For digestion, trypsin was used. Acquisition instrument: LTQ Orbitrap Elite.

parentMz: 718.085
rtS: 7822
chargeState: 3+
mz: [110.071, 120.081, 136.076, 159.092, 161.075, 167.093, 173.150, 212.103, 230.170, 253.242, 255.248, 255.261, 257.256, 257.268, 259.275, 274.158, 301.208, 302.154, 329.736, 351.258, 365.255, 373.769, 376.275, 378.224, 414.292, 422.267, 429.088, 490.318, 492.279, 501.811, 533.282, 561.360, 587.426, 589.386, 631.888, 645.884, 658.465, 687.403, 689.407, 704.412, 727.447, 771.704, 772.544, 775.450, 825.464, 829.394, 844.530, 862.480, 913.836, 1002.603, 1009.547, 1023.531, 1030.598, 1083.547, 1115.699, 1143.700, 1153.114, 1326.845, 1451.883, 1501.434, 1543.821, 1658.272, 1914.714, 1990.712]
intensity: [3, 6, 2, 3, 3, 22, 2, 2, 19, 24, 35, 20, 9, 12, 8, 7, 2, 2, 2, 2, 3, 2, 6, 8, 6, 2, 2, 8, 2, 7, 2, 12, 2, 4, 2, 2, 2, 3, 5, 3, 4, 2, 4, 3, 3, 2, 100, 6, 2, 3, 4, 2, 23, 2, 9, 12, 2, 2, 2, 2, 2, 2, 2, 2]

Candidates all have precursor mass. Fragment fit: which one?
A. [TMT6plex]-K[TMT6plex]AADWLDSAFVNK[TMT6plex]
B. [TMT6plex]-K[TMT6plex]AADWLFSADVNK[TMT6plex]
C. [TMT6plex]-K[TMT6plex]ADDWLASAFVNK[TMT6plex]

Option B, [TMT6plex]-K[TMT6plex]AADWLFSADVNK[TMT6plex]. Compare the matched b and y ions: 11 for A, 15 for B and 6 for C.

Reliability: near certain, 99%
Peaks accounted for: imm F 120.081, imm W 159.092, cleaved tag 230.170, b2^2 329.736, b3^2 365.255, y1 376.275, y2 490.318, b1 587.426, y3 589.386, b7^2 645.884, b2 658.465, y4 704.412, y5 775.450, b4 844.530, y6 862.480, y7 1009.547, b5 1030.598, a6 1115.699, b6 1143.700